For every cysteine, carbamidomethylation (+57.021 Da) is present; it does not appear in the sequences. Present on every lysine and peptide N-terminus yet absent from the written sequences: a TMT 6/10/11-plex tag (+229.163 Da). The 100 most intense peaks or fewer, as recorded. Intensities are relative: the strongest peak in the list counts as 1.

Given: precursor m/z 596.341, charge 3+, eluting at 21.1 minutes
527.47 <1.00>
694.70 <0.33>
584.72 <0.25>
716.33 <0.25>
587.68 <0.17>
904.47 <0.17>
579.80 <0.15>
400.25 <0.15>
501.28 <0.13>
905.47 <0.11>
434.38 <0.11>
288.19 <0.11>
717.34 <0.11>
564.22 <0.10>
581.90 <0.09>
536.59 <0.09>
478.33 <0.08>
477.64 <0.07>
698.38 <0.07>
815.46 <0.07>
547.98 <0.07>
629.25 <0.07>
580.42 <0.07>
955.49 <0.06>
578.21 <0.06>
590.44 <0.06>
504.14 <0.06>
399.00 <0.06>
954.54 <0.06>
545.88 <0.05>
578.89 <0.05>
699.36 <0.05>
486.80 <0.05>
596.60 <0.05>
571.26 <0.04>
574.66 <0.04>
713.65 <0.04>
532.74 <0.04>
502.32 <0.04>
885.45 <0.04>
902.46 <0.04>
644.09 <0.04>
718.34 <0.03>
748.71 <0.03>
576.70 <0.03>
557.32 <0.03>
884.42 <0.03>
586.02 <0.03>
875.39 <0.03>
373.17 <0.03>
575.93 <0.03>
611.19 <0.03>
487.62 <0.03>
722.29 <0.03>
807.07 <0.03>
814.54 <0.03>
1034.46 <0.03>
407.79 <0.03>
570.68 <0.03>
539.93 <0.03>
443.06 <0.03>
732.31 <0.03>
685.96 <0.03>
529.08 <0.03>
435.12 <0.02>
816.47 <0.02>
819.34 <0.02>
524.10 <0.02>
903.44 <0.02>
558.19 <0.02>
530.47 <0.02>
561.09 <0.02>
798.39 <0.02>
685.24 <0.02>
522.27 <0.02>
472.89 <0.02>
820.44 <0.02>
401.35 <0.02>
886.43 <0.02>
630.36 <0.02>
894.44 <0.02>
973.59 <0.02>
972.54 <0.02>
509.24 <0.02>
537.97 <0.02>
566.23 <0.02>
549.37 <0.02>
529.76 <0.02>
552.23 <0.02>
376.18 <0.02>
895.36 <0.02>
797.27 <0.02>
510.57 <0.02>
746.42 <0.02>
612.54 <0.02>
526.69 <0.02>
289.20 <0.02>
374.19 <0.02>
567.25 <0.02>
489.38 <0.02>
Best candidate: GILEATASVSQTPQR
How sure: almost certain, 99%
Mods: only the fixed ones | Chemical formula: C73[13C]4H132N21[15N]O26 | Monoisotopic mass: 1785.9788 Da | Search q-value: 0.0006 | Measured neutral mass: 1786.001 Da | Stretches of unproven order: G1-T6, T12-R15
Assigned peaks: 527.47 (b9-H2O++) | 694.70 (b12++ or y13++) | 716.33 (y6) | 579.80 (b10++) | 400.25 (y3 or b2) | 501.28 (y4) | 434.38 (b7-H2O++) | 717.34 (y6 isotope) | 564.22 (y11-H2O++) | 536.59 (b9++) | 698.38 (y6-H2O) | 815.46 (y7) | 502.32 (y4 isotope) | 902.46 (y8) | 814.54 (b6) | 816.47 (y7 isotope) | 903.44 (y8 isotope) | 973.59 (y9) | 972.54 (b8)

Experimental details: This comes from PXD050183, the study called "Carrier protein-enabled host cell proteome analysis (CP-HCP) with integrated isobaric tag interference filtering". The sample comes from Escherichia coli. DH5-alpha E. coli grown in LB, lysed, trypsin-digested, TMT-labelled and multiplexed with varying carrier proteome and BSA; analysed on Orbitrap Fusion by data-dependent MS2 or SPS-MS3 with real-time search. The proteins were cleaved with trypsin. Which instrument and fragmentation? Orbitrap Fusion and CID. MS2 resolution: low (0.5 m/z tolerance).